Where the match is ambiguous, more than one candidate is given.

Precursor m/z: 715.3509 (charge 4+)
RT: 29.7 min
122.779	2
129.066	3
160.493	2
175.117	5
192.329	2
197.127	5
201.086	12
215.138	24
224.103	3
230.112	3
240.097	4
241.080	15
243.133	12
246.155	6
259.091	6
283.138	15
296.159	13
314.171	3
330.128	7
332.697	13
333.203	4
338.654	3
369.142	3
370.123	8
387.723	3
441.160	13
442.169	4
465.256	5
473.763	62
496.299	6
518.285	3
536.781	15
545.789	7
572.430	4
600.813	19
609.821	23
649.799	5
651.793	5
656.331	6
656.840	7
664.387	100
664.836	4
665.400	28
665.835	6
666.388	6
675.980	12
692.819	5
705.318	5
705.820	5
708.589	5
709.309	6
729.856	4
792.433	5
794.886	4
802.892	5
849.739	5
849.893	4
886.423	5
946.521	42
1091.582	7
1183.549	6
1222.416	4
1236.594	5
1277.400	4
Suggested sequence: ELAAQQRQEEAEEQGAGSPGQPAHLAR (0.90)
Modifications: none | Intensity explained: 69% | Precursor neutral mass: 2857.374 Da
Peak labels: 129.066 int GA; 175.117 y1+; 201.086 int EA; 215.138 a2+; 241.080 int EE-H2O; 243.133 b2+; 246.155 y2+; 259.091 int EE; 283.138 int PGQ; 296.159 b3-H2O+; 314.171 b3+; 330.128 int EEA; 332.697 y6++; 465.256 y9-NH3++; 473.763 y9++; 496.299 y4+; 536.781 y11-H2O++; 545.789 y11++; 600.813 y13-H2O++; 609.821 y13++; 664.387 y6+; 664.836 y14-H2O++; 729.856 y15-NH3++; 792.433 y7+; 802.892 y16++; 946.521 y9+; 1183.549 b10+; 1236.594 b11-H2O+

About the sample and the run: Organism(s): Homo sapiens. Proteolysis: trypsin. How were the ions fragmented? By HCD.